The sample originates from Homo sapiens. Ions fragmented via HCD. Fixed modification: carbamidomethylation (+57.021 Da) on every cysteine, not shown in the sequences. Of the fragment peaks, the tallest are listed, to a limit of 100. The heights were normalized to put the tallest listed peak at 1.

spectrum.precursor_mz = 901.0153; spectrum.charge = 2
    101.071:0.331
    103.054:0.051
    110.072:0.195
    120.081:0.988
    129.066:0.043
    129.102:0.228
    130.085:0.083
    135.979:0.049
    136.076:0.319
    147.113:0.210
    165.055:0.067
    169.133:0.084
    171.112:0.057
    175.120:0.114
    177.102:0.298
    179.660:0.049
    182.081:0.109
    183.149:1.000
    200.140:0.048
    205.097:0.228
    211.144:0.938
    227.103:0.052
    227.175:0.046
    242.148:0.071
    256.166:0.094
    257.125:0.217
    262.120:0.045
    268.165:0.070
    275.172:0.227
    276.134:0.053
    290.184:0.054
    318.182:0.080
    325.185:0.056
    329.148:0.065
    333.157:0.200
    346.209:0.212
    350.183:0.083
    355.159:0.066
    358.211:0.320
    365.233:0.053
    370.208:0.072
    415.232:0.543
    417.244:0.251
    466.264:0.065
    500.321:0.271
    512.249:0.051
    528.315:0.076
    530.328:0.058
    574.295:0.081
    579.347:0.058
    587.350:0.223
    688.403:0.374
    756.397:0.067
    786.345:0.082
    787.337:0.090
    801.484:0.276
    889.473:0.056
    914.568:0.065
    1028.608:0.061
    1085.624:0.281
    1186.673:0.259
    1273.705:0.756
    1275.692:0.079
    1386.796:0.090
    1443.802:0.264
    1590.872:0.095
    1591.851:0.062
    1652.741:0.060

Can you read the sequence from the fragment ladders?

The precursor appears at m/z 901.0153 with charge 2+; its neutral mass is 1800.016 Da.

Start at 19.018 (water plus a proton) and follow the y series from the C-terminus:
y1 147.113: +128.095 = K
y 275.172: +128.059 = tentatively Q, or A + G, order unknown
y 346.209: +71.037 = A
y 417.244: +71.035 = A
y 530.328: +113.084 = L/I
y 587.350: +57.022 = G
y 688.403: +101.053 = T
y 801.484: +113.081 = L/I
y 914.568: +113.084 = L/I
y 1028.608: +114.040 = N
y 1085.624: +57.016 = G
y 1186.673: +101.049 = T
y 1273.705: +87.032 = S
y 1386.796: +113.091 = L/I
y 1443.802: +57.006 = G
y 1590.872: +147.070 = F
Remaining mass between the last y ion and MH+: 210.15 = tentatively L/I + P, order unknown

b series | from N-terminus | start H+ (1.007):
b2 211.144: +210.137 = tentatively L/I + P, order unknown
b3 358.211: +147.067 = F
b4 415.232: +57.021 = G
b5 528.315: +113.083 = L/I

Putting the steps together: {210.137}FGLSTGNLLTGLAA{128.059}K. This is not a full sequence. Any L could be I.

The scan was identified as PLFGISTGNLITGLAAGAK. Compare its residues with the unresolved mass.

210.137 Da is PL, whose residues add up to 210.137.
128.059 Da is GA, whose residues add up to 128.059.
Its calculated mass is 1800.015 Da, and the precursor gives 1800.016.

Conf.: near certain
Annotated peaks: 101.071 is internal AG-CO, 120.081 is immonium F, 129.066 is internal AG, 129.102 is y1-H2O, 130.085 is y1-NH3, 147.113 is y1, 171.112 is internal GI, 177.102 is internal FG-CO, 183.149 is a2, 200.140 is y2-H2O, 205.097 is internal FG, 211.144 is b2, 227.175 is internal LI, 242.148 is internal GLA, 256.166 is internal LAA, 275.172 is y3, 318.182 is internal LFG, 346.209 is y4, 358.211 is b3, 415.232 is b4, 417.244 is y5, 500.321 is a5, 528.315 is b5, 530.328 is y6, 587.350 is y7, 688.403 is y8, 801.484 is y9, 914.568 is y10, 1028.608 is y11, 1085.624 is y12, 1186.673 is y13, 1273.705 is y14, 1386.796 is y15, 1443.802 is y16, 1590.872 is y17